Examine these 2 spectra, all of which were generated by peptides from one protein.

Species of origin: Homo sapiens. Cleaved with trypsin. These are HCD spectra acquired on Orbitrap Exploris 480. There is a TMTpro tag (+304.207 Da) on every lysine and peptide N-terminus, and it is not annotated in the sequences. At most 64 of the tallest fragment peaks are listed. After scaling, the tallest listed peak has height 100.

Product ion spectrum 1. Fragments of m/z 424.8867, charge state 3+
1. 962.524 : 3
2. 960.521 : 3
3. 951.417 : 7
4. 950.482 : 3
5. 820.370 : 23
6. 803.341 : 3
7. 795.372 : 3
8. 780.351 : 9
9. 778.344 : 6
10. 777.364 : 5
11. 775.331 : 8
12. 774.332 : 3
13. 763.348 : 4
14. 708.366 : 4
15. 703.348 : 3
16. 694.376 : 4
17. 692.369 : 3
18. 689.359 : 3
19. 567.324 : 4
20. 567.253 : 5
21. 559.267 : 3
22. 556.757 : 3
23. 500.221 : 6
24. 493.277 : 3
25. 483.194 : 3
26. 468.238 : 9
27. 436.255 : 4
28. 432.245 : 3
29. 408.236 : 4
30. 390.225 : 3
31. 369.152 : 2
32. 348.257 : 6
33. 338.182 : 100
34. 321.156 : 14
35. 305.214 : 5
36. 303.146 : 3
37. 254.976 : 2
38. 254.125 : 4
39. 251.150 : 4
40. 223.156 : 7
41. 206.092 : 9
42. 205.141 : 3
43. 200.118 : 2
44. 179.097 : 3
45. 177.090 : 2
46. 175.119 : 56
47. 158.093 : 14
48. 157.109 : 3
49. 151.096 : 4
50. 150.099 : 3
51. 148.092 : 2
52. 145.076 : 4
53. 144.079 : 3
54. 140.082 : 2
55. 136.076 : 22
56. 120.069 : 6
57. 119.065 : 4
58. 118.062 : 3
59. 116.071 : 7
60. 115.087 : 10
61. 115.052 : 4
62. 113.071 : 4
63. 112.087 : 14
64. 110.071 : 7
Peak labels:
y1	175.119
y2	338.182
y4	567.253
b1	436.255
b2	493.277
b6 2+	468.238
y1-H2O	157.109
y1-NH3	158.093
y2-NH3	321.156
y6-NH3	763.348
y7-NH3	820.370
internal GG	115.052
imm. R-NH3	112.087
imm. Y	136.076
whole tag	305.214
Interpretation: MGGRNDYR
Confidence: 99%
Other possibilities: none close

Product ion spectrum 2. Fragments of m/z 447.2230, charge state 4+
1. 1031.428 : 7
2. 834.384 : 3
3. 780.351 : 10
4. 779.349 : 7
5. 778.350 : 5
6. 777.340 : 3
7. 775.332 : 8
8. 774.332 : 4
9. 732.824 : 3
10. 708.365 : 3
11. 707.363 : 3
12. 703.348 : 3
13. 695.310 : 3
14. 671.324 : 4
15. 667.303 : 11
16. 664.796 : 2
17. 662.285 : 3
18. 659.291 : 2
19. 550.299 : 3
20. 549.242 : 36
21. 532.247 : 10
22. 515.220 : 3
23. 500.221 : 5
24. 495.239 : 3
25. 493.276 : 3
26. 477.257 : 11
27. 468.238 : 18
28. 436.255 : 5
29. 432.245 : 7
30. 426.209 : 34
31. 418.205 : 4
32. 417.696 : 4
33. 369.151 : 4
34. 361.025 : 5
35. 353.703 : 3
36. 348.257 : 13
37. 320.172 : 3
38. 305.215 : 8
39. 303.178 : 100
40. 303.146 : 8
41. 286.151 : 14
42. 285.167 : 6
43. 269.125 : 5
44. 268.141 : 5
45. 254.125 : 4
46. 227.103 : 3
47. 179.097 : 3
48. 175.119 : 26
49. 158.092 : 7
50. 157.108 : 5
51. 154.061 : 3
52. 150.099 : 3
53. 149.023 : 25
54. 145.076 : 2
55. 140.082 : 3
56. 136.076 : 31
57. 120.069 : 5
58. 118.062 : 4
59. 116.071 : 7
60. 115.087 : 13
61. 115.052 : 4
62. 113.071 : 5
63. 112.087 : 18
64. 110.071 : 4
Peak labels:
y1	175.119
y2	303.178
y3	418.205
y4	532.247
y6 2+	426.209
b1	436.255
b2	493.276
b3	550.299
b4 2+	353.703
b6 2+	468.238
b10 3+	495.239
y1-H2O	157.108
y1-NH3	158.092
y2-H2O	285.167
y2-NH3	286.151
y4-NH3	515.220
y5-NH3	671.324
y6-NH3	834.384
y6-NH3 2+	417.696
y11-NH3 2+	667.303
internal YR	320.172
internal RNDY	549.242
imm. R-NH3	112.087
imm. Y	136.076
whole tag	305.215
Interpretation: MGGRNDYRNDQR
Confidence: 99%
Other possibilities: none close

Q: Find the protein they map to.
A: TATA-binding protein-associated factor 2N (TAF15, Q92804).

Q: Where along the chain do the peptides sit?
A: MGGRNDYR (577-584), MGGRNDYRNDQR (577-588).

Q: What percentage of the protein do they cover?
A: 12 of the 592 residues, or 2%.